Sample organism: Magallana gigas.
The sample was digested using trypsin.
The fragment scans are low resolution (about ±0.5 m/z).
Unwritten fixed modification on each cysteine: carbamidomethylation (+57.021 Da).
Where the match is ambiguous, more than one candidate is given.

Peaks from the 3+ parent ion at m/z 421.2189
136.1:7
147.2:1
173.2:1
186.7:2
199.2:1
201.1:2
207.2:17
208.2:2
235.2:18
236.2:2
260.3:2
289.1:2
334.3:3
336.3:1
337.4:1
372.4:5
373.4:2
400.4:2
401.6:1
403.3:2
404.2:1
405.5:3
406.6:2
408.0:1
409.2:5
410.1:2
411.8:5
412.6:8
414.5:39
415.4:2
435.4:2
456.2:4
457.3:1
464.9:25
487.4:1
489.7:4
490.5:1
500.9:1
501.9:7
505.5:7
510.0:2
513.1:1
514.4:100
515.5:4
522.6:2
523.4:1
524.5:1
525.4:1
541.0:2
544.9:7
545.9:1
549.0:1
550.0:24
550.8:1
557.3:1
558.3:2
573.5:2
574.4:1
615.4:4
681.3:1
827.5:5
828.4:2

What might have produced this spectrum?
- YAVTPGGEDPKK	99%

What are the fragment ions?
[(186.7, "y3(2+)"), (207.2, "a2"), (235.2, "b2"), (334.3, "b3"), (372.4, "y3"), (373.4, "y3 13C"), (414.5, "y8(2+)"), (435.4, "b4"), (464.9, "y9(2+)"), (505.5, "y10-H2O(2+)"), (514.4, "y10(2+)"), (541.0, "y11-H2O(2+)"), (827.5, "y8"), (828.4, "y8 13C")]

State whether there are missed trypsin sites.
Missed cleavages: 1; C-terminal to K11.

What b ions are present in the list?
b2, b3 and b4.